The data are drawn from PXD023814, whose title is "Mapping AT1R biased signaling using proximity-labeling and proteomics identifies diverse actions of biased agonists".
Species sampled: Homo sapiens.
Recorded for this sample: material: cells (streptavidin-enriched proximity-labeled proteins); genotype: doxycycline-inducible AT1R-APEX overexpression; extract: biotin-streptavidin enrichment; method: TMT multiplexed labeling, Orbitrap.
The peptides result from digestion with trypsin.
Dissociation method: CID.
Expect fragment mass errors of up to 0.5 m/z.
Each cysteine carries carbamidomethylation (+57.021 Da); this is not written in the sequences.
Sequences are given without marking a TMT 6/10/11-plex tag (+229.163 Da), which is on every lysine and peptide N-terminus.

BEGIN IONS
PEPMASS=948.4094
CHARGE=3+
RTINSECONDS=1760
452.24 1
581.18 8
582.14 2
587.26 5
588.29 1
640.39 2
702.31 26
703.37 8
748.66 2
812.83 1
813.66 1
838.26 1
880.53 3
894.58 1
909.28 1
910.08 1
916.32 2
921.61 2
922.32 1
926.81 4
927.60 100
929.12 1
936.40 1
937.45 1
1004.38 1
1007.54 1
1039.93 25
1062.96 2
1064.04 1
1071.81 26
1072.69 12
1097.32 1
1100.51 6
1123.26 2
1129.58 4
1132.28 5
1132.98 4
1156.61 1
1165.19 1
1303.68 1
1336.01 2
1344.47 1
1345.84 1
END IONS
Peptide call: ELDDYREESEEYM(ox)AAADEYNR (prob. 99%)
PTMs: oxidation on M13 | Elemental formula: C116[13C]4H176N29[15N]O48S | Theoretical neutral mass: 2842.2079 Da | Explained intensity: 28% | Backbone bonds with an ion: 4 of 20 | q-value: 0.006 | Species: Homo sapiens | Stretches of unproven order: E1-D3, Y5-E10, E11-D17, E18-R21
Ion assignments: b4 (702.31), y17^2 (1071.81), b4 iso1 (703.37), y4 (581.18), b3 (587.26), b10^2 (748.66), y4 iso1 (582.14), b3 iso1 (588.29)